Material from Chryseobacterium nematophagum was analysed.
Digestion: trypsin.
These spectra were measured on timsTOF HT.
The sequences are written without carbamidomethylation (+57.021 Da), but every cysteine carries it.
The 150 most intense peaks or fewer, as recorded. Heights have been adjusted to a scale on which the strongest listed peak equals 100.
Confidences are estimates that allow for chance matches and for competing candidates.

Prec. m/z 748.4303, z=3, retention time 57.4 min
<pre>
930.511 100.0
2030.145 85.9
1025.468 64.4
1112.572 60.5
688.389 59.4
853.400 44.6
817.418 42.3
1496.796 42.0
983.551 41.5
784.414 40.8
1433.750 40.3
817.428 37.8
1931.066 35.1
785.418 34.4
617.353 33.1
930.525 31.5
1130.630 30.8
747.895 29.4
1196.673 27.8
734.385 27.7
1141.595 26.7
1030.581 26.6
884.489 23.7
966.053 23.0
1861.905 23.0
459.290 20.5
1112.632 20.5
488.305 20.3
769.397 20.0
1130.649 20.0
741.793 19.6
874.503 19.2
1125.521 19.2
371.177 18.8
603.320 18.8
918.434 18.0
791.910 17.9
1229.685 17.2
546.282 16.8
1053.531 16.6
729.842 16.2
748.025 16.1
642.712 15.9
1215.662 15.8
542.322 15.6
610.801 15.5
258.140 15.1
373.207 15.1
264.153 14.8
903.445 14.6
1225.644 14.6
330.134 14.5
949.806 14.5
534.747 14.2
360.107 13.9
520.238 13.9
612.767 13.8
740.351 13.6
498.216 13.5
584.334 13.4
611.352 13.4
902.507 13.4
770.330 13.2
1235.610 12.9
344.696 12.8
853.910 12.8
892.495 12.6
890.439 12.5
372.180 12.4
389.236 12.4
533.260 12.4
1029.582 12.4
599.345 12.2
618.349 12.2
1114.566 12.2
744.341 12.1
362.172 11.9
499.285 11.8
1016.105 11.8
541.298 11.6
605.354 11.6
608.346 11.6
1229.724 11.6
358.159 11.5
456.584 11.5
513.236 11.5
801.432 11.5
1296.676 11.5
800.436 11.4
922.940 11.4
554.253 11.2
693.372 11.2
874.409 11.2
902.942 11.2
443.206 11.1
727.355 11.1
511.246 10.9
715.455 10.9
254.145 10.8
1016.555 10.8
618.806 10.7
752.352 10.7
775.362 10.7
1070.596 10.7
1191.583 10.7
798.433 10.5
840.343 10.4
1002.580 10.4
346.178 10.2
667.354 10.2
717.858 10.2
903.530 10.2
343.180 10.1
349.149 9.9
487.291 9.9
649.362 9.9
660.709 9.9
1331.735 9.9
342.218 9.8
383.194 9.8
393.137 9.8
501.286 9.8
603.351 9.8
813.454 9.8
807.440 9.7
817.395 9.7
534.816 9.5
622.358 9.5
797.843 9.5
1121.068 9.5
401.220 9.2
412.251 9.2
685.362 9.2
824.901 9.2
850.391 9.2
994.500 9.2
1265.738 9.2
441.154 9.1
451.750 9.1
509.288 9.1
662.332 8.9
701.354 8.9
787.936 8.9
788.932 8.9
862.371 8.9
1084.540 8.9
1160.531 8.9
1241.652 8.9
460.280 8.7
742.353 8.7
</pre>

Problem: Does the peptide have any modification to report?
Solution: None to report.

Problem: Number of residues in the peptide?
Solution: 20 residues in total.

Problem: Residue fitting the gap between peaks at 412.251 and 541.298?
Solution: Peak-to-peak difference 129.047; matches glutamate (E), residue mass 129.043.

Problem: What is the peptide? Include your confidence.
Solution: NVVVEKPFTVTVLEAEELVK
Estimated probability: 99%
Other possibilities: n/a

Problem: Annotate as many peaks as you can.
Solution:
y4: 488.305
y5: 617.353
y6: 688.389
y6^2: 344.696
y7: 817.428
y8: 930.511
y9: 1029.582
y10: 1130.630
y11: 1229.685
y14^2: 787.936
y17: 1931.066
y17^2: 966.053
y18: 2030.145
b4: 412.251
b5: 541.298
y5-18: 599.345
y10-18: 1112.632
b11-18: 1196.673
int. PFT: 346.178